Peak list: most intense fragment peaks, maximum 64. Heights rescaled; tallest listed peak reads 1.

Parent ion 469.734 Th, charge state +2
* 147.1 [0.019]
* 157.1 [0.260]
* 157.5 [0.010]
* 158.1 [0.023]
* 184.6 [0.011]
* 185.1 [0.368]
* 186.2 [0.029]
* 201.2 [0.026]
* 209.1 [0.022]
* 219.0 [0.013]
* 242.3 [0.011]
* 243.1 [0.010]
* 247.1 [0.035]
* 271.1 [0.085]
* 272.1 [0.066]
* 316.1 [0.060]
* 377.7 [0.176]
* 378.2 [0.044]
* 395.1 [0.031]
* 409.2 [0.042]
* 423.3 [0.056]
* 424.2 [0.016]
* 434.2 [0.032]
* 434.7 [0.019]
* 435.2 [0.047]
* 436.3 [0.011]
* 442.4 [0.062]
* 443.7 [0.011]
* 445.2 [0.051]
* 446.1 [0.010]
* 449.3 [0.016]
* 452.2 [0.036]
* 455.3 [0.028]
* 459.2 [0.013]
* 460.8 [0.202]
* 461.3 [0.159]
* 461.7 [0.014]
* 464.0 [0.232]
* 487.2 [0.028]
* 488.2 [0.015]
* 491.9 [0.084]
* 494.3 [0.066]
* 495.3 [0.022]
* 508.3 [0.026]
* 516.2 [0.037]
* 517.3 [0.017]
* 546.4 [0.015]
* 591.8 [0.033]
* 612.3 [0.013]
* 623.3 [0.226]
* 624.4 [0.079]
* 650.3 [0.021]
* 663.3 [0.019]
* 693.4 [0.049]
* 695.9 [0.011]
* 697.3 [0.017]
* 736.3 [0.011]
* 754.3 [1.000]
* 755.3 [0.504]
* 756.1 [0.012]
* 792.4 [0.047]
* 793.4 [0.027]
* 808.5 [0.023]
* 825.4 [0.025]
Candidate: ALMEAFEK
Probability correct: 99%
Modifications: none; Chemical formula: C42H67N9O13S; Bond coverage: 6 of 7; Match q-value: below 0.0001; Taxon: Prymnesium parvum; Precursor neutral mass: 937.453 Da; Residues the ladder does not order: F6-E7
Annotated peaks:
754.3 y6
755.3 y6 13C
185.1 b2
157.1 a2
623.3 y5
460.8 prec-H2O²⁺
377.7 y6²⁺
624.4 y5 13C
494.3 y4
316.1 b3
423.3 y3
445.2 b4
792.4 b7
516.2 b5
434.2 y7²⁺
793.4 b7 13C
495.3 y4 13C
517.3 b5 13C
424.2 y3 13C
446.1 b4 13C

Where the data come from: Species of origin: Prymnesium parvum. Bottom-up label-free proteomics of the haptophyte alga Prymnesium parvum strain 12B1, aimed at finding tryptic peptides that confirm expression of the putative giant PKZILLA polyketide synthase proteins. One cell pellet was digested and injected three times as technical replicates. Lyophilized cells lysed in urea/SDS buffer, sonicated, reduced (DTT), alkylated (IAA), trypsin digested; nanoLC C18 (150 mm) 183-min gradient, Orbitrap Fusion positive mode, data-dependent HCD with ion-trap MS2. Recorded for this sample: strain: 12B1; material: lyophilized cell pellet; extract: tryptic peptides (urea/SDS lysate). Protease: trypsin. The mass spectrometer used was Orbitrap Fusion, with CID as the fragmentation method. Expect fragment mass errors of up to 0.5 m/z.